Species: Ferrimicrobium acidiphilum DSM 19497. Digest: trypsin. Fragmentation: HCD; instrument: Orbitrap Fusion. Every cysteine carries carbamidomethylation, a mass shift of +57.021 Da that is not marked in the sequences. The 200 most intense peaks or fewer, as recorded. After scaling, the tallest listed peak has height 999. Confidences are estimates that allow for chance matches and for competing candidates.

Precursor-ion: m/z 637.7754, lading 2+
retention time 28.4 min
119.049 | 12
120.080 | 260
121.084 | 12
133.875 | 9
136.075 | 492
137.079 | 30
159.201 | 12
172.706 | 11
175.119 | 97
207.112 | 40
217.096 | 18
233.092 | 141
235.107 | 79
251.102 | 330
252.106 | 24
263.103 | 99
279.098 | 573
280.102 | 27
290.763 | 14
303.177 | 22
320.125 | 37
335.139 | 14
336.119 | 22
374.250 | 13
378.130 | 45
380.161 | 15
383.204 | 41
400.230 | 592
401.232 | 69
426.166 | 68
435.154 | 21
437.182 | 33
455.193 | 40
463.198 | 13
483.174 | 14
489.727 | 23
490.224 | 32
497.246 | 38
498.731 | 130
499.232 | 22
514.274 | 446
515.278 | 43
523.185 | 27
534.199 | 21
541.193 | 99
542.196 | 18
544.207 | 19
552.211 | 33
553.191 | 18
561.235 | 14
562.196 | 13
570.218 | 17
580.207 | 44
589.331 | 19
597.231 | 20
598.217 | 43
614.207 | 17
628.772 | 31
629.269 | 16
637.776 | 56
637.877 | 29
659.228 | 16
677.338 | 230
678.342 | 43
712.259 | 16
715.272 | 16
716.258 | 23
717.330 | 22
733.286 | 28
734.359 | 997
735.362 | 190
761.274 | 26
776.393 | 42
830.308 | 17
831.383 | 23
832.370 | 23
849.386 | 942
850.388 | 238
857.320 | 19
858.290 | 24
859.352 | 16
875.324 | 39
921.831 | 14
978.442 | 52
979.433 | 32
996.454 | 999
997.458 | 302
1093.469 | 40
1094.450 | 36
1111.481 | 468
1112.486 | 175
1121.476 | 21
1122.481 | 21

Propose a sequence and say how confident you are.
YDFDGYNPQR
Confidence: confident, 99%

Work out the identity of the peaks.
[(996.454, "y8"), (734.359, "y6"), (849.386, "y7"), (400.230, "y3"), (279.098, "b2"), (136.075, "imm Y"), (1111.481, "y9"), (514.274, "y4"), (251.102, "a2"), (997.458, "y8 13C"), (120.080, "imm F"), (850.388, "y7 13C"), (677.338, "y5"), (735.362, "y6 13C"), (1112.486, "y9 13C"), (498.731, "y8 2+"), (541.193, "b4"), (263.103, "DF internal"), (175.119, "y1"), (235.107, "DF-CO internal"), (401.232, "y3 13C"), (426.166, "b3"), (637.776, "precursor 2+"), (978.442, "y8-H2O"), (378.130, "DFD internal"), (580.207, "b5-H2O"), (598.217, "b5"), (678.342, "y5 13C"), (515.278, "y4 13C"), (383.204, "y3-NH3"), (1093.469, "y9-H2O"), (875.324, "b7"), (497.246, "y4-NH3"), (320.125, "FDG internal"), (1094.450, "y9-NH3"), (979.433, "y8-NH3"), (628.772, "precursor-H2O 2+"), (137.079, "imm Y 13C"), (733.286, "a6"), (523.185, "b4-H2O"), (280.102, "b2 13C"), (761.274, "b6"), (858.290, "b7-NH3"), (252.106, "a2 13C"), (831.383, "y7-H2O"), (489.727, "y8-H2O 2+"), (717.330, "y6-NH3"), (499.232, "y8 2+ 13C"), (303.177, "y2"), (336.119, "DGY internal"), (435.154, "DFDG internal"), (542.196, "b4 13C"), (570.218, "a5"), (629.269, "precursor-H2O 2+ 13C"), (121.084, "imm F 13C")]

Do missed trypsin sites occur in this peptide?
The peptide contains none.